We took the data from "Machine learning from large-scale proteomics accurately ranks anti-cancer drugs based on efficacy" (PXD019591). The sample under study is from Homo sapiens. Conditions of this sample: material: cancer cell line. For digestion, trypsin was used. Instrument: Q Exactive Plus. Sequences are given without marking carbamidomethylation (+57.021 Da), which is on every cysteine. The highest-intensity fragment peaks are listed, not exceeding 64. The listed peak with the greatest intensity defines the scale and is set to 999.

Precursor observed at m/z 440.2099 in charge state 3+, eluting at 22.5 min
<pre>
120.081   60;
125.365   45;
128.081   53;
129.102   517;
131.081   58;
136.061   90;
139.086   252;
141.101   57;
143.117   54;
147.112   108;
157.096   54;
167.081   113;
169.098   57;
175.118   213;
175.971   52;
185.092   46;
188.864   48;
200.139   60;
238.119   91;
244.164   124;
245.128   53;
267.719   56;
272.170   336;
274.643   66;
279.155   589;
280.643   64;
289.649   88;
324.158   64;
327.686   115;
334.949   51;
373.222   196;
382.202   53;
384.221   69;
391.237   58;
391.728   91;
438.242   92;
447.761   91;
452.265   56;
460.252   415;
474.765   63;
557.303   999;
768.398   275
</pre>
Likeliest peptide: SPAKS[Phospho]PNPSTPR, 0.75; else S[Phospho]PAKSPNPSTPR, 0.20
The fragments leave the site open.
Labelled peaks (first sequence): 557.303: y5 | 279.155: y5^2+ | 460.252: y4 | 272.170: y2 | 768.398: y7 | 175.118: y1 | 373.222: y3 | 167.081: b2-18 | 238.119: b3-18 | 384.221: b4 | 200.139: int AK | 141.101: int PA-28 | 169.098: int PA | 157.096: a2 | 185.092: b2